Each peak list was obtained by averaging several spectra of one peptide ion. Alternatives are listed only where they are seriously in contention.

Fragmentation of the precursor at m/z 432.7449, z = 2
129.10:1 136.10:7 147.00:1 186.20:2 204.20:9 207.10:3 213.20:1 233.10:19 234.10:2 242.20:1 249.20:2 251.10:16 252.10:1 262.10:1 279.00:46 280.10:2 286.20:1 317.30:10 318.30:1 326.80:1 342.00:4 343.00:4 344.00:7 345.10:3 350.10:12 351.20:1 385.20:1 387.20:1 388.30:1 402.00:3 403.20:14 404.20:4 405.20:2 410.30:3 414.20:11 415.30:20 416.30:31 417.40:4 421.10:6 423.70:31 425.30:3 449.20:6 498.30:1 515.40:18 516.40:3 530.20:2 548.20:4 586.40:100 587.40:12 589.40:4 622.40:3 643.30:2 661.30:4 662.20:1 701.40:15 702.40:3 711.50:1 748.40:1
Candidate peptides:
- YDAVVLGK	secure, 99%
Chemical formula: C40H65N9O12
Calculated monoisotopic mass: 863.4753 Da
Bond coverage: 6 of 7
Order not fixed by the main ion series: G7-K8
Peak identities: [(204.20, "y2+"), (317.30, "y3+"), (416.30, "y4+"), (515.40, "y5+"), (586.40, "y6+"), (701.40, "y7+"), (279.00, "b2+"), (350.10, "b3+"), (449.20, "b4+"), (548.20, "b5+"), (661.30, "b6+"), (186.20, "y2-H2O+"), (251.10, "a2+"), (423.70, "prec-H2O++"), (351.20, "b3+ isotope"), (417.40, "y4+ isotope"), (516.40, "y5+ isotope"), (587.40, "y6+ isotope"), (662.20, "b6+ isotope"), (702.40, "y7+ isotope")]

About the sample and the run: Taxonomy: Schizosaccharomyces pombe. For these spectra the fragmentation method was CID. The fragment scans are low resolution (about ±0.5 m/z).